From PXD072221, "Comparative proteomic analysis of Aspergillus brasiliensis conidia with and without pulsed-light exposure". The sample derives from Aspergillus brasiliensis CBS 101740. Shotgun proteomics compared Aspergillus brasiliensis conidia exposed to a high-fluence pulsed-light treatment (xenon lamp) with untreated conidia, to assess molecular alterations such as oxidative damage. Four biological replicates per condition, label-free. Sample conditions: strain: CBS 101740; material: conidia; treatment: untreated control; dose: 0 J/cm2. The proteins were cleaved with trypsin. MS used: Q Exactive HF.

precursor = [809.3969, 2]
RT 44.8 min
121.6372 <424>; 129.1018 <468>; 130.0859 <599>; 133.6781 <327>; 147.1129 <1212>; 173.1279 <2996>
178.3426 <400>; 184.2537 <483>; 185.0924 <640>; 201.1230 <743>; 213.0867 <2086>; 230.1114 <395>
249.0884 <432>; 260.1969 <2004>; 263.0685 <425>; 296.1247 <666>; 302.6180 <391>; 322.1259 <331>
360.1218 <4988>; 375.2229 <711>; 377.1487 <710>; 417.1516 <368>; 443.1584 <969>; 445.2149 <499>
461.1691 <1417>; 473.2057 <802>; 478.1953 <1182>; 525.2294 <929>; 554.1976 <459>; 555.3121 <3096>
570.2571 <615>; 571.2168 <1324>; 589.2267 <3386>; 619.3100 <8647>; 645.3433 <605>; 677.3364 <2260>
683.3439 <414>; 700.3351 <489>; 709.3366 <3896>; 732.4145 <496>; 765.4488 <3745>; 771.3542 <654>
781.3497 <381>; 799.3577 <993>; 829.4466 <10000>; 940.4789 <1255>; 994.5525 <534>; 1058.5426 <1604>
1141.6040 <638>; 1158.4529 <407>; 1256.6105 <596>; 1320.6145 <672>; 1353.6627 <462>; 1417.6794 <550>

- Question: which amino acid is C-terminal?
  The residue is lysine (K).

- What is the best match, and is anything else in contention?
  SLPDM(ox)TQPLPM(ox)DIK (prob. 99%)

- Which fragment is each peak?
  * 129.1018 = y1-H2O
* 130.0859 = y1-NH3
* 147.1129 = y1
* 173.1279 = a2
* 185.0924 = internal-PD-CO
* 201.1230 = b2
* 213.0867 = internal-PD
* 230.1114 = internal-TQ
* 249.0884 = internal-M(ox)T
* 260.1969 = y2
* 263.0685 = internal-DM(ox)
* 360.1218 = internal-PDM(ox)
* 375.2229 = y3
* 377.1487 = internal-M(ox)TQ
* 461.1691 = internal-PDM(ox)T
* 473.2057 = internal-LPDM(ox)
* 555.3121 = y5-CH4SO
* 570.2571 = internal-PLPM(ox)D
* 589.2267 = internal-PDM(ox)TQ
* 619.3100 = y5
* 677.3364 = y12-CH4SO²⁺
* 683.3439 = internal-PLPM(ox)DI
* 700.3351 = y12-H2O²⁺
* 709.3366 = y12²⁺
* 765.4488 = y7-CH4SO
* 829.4466 = y7
* 940.4789 = y8-NH3
* 994.5525 = y9-CH4SO
* 1256.6105 = y11-CH4SO
* 1320.6145 = y11
* 1353.6627 = y12-CH4SO
* 1417.6794 = y12

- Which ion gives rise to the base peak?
  The signal at m/z 829.4466 is annotated y7: the last 7 residues (PLPMDIK), charge 1+.

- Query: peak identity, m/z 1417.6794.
  It is y12 at m/z 1417.6794: the last 12 residues (PDMTQPLPMDIK), charge 1+.